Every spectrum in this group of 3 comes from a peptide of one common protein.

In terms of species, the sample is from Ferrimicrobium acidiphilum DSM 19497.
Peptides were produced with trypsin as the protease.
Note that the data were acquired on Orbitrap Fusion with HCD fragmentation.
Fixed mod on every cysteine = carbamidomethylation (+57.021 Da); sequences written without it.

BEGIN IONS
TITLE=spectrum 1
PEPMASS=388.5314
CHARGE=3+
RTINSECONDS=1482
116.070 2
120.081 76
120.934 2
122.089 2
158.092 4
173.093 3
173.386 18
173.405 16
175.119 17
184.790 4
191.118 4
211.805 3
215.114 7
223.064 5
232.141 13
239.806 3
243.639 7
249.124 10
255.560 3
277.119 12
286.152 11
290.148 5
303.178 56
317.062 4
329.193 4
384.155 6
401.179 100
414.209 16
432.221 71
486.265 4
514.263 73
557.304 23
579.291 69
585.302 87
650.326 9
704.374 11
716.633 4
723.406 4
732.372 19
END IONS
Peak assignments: 175.119 (y1 +R) | 232.141 (y2 +G) | 303.178 (y3 +A) | 432.221 (y4 +E) | 579.291 (y5 +F) | 290.148 (y5++) | 650.326 (y6 +A) | 286.152 (b2 +RE) | 401.179 (b3 +D) | 514.263 (b4 +I) | 585.302 (b5 +A) | 732.372 (b6 +F) | 158.092 (y1-NH3) | 215.114 (y2-NH3) | 414.209 (y4-H2O) | 384.155 (b3-NH3) | 249.124 (b4-NH3++) | 486.265 (a4) | 557.304 (a5) | 704.374 (a6) | 277.119 (internal FE) | 120.081 (imm. F)
Likeliest peptide: REDIAFEAGR
Conf.: firm, 99%

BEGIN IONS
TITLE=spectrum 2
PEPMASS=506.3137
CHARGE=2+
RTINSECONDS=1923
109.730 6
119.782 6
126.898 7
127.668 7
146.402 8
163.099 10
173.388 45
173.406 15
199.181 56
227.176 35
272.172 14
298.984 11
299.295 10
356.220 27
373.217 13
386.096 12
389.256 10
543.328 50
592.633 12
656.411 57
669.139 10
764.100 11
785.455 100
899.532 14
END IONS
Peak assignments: 272.172 (y2 +PR) | 373.217 (y3 +T) | 543.328 (y5 +GI) | 656.411 (y6 +L) | 785.455 (y7 +E) | 227.176 (b2 +LL) | 356.220 (b3 +E) | 199.181 (a2)
Likeliest peptide: LLELGITPR
Conf.: firm, 99%

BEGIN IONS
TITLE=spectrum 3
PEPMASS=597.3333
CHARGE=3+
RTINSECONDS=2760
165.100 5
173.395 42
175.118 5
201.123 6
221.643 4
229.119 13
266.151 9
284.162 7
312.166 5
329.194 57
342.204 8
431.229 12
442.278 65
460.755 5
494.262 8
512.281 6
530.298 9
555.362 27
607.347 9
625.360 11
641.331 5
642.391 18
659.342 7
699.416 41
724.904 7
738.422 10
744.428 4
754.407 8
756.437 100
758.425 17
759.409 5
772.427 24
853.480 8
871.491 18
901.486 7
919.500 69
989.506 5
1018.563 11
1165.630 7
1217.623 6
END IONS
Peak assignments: 175.118 (y1 +R) | 329.194 (y3 +PG) | 165.100 (y3++) | 442.278 (y4 +L) | 221.643 (y4++) | 555.362 (y5 +I) | 642.391 (y6 +S) | 699.416 (y7 +G) | 756.437 (y8 +G) | 919.500 (y9 +Y) | 1018.563 (y10 +V) | 1165.630 (y11 +F) | 724.904 (y14++ +PSV) | 229.119 (b2 +LD) | 342.204 (b3 +L) | 625.360 (b6 +PSV) | 772.427 (b7 +F) | 871.491 (b8 +V) | 312.166 (y3-NH3) | 738.422 (y8-H2O) | 901.486 (y9-H2O) | 607.347 (b6-H2O) | 754.407 (b7-H2O) | 853.480 (b8-H2O) | 1217.623 (b12-H2O) | 201.123 (a2) | 744.428 (a7) | 266.151 (internal PSV-H2O) | 284.162 (internal PSV) | 431.229 (internal PSVF) | 530.298 (internal PSVFV)
Likeliest peptide: LDLPSVFVYGGSILPGR
Conf.: firm, 99%

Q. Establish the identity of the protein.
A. Dihydroxy-acid dehydratase (ilvD, A0A0D8FWM1).

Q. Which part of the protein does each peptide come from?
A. LDLPSVFVYGGSILPGR (141-157), REDIAFEAGR (232-241), LLELGITPR (246-254).

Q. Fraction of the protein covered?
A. 36/561 residues (6%).